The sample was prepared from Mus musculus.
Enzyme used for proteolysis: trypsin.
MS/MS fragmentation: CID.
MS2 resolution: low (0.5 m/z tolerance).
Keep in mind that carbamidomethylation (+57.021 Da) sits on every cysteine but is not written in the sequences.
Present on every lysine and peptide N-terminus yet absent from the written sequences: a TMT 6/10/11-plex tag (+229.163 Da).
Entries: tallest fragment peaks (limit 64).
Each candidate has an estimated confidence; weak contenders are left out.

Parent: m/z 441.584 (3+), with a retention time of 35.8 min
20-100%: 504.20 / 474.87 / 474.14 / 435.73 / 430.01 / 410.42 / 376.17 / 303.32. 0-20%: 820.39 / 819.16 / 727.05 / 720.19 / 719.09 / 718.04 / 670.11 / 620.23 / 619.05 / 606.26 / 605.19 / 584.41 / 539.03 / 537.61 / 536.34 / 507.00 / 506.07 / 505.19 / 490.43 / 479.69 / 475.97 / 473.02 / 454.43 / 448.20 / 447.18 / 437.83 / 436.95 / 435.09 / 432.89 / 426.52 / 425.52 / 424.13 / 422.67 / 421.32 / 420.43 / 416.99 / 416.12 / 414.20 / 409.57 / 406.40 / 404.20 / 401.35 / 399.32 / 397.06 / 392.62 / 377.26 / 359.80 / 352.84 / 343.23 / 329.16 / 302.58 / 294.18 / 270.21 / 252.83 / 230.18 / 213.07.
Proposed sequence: EEMVTGAK
Estimated confidence: strong
Modifications: only the fixed ones
Calculated mass: 1321.7317 Da
Bond coverage: 5 of 7
Precursor neutral mass: 1321.730 Da
Ion assignments:
- y1, 376.17
- y2, 447.18
- y3, 504.20
- y3^2, 252.83
- y4, 605.19
- y4^2, 303.32
- b3, 619.05
- b4, 718.04
- b4^2, 359.80
- b5, 819.16
- b5^2, 410.42
- b7^2, 474.14
- prec-H2O^3, 435.73
- y1 M+1, 377.26
- y2 M+1, 448.20
- y3 M+1, 505.19
- y4 M+1, 606.26
- b3 M+1, 620.23
- b4 M+1, 719.09